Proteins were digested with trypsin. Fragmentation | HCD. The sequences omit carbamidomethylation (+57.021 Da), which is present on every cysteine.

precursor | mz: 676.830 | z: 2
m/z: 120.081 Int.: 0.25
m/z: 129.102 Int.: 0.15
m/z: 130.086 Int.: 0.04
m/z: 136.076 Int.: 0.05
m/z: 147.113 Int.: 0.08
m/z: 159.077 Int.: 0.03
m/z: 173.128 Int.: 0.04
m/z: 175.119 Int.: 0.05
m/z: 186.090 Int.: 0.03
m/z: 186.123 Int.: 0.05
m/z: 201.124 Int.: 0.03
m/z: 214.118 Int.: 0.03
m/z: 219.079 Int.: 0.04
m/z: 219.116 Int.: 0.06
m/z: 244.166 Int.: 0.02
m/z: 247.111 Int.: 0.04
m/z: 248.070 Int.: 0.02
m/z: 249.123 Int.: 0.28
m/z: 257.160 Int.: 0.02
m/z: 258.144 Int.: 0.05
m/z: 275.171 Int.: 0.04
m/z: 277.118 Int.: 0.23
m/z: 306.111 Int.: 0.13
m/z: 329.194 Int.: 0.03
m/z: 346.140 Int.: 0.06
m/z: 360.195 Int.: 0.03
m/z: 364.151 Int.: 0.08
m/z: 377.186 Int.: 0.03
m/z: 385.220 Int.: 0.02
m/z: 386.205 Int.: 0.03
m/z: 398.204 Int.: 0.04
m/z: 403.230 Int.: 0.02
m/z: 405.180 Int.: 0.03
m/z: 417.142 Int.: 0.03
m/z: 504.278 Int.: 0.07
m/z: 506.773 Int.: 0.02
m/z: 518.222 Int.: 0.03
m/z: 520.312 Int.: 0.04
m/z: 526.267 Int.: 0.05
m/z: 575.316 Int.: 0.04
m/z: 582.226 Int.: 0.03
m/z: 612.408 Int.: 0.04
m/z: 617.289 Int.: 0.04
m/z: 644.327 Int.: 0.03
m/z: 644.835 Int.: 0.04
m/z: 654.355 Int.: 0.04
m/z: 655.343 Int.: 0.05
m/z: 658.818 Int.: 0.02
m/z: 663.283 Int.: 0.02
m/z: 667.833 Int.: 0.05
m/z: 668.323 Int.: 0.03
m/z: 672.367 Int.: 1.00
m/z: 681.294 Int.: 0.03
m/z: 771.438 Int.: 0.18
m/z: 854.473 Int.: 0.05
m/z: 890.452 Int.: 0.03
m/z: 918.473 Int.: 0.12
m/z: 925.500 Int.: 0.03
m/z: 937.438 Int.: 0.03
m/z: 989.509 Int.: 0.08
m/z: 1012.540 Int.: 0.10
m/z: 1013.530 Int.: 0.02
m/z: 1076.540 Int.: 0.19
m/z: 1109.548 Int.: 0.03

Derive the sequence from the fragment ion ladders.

Precursor record: m/z 676.830 | charge 2+ | neutral mass 1351.645 Da.

The y ions, taken from the C-terminus, build up from water plus a proton (19.018):
y1 147.113: +128.095 = K
y2 275.171: +128.058 = Q
y3 403.230: +128.059 = Q
y4 504.278: +101.048 = T
y5 575.316: +71.038 = A
y6 672.367: +97.051 = P
y7 771.438: +99.071 = V
y8 918.473: +147.035 = M(+15.99)
y9 989.509: +71.036 = A
y10 1076.540: +87.031 = S
Final y -> MH+: 276.11 = tentatively E + F, order unknown

Starting from a proton (1.007), the b series reads from the N-terminus:
b2 277.118: +276.111 = tentatively E + F, order unknown
b3 364.151: +87.033 = S
b5 582.226: +218.075 = tentatively A + M(+15.99), or M + S, order unknown
b6 681.294: +99.068 = V

That gives [276.111]SAM[+15.9949]VPATQQK; these steps do not settle the rest.

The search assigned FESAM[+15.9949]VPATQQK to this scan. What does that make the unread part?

276.111 Da is FE, whose residues add up to 276.111.
The peptide's calculated mass is 1351.644 Da.

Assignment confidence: confident
Fragment annotation: imm F = 120.081, y1-18 = 129.102, y1-17 = 130.086, y1 = 147.113, internal-SA = 159.077, internal-AM[+15.9949] = 219.079, internal-M[+15.9949]V-28 = 219.116, internal-M[+15.9949]V = 247.111, a2 = 249.123, y2-18 = 257.160, y2-17 = 258.144, y2 = 275.171, b2 = 277.118, internal-SAM[+15.9949] = 306.111, b3-18 = 346.140, b3 = 364.151, y3-18 = 385.220, y3-17 = 386.205, internal-PATQ = 398.204, y3 = 403.230, internal-SAM[+15.9949]V = 405.180, y4 = 504.278, b5-64 = 518.222, y5 = 575.316, b5 = 582.226, b6-64 = 617.289, precursor-64(2+) = 644.835, y6-18 = 654.355, y6-17 = 655.343, b6-18 = 663.283, precursor-17(2+) = 668.323, y6 = 672.367, b6 = 681.294, y7 = 771.438, y8-64 = 854.473, y8 = 918.473, y9 = 989.509, y10-64 = 1012.540, y10 = 1076.540